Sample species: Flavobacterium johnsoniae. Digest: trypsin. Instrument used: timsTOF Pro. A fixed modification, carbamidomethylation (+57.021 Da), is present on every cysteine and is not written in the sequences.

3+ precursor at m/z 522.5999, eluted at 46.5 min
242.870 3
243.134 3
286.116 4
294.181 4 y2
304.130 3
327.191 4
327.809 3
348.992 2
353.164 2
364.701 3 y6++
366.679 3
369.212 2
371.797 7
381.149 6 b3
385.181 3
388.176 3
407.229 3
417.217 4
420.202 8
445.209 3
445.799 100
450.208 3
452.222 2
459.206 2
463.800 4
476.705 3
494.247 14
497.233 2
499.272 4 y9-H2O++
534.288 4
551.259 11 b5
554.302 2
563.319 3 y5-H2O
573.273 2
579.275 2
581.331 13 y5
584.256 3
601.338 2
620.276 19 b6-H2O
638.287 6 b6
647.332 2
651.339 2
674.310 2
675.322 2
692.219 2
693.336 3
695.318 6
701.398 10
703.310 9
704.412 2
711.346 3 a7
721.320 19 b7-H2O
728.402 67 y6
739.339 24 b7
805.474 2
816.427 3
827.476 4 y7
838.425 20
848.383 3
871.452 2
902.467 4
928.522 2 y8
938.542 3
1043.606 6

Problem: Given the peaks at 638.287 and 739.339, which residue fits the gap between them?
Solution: The gap is 101.052, which matches threonine (T), residue mass 101.048.

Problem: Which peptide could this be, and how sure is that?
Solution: {"HNELGSTVFSSLFK": "99%"}